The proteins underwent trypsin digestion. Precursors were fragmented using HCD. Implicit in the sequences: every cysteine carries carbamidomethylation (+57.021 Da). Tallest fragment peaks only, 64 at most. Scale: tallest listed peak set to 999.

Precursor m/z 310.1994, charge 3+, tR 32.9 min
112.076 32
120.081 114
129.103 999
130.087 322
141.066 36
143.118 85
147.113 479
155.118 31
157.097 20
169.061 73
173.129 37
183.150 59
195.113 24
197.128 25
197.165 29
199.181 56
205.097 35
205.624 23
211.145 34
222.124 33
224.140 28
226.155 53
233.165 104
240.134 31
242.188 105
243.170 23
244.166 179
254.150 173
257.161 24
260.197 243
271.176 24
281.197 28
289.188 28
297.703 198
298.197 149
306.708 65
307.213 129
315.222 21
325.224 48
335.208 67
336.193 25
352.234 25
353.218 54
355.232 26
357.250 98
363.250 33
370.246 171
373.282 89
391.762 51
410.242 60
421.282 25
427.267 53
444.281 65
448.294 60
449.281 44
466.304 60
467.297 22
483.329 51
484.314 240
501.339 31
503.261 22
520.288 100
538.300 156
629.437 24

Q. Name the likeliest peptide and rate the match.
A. {"EGIKQLLK": "very high"}

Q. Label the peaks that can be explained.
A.
- y1+, 147.11
- y2+, 260.20
- y3+, 373.28
- y4+, 501.34
- y5+, 629.44
- y5++, 315.22
- y1-H2O+, 129.10
- y1-NH3+, 130.09
- y2-H2O+, 242.19
- y2-NH3+, 243.17
- y4-H2O+, 483.33
- y4-NH3+, 484.31
- y5-NH3++, 306.71
- y6-NH3++, 363.25
- y7-NH3++, 391.76
- b2-H2O+, 169.06
- b4-H2O+, 410.24
- b4-H2O++, 205.62
- b5-H2O+, 538.30
- int QLL, 355.23
- int IKQ, 370.25
- int GIKQ, 427.27

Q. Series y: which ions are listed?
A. y1, y2, y3, y4 and y5.

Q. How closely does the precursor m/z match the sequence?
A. The theoretical m/z is 310.1990, which gives an error of +1.1 ppm.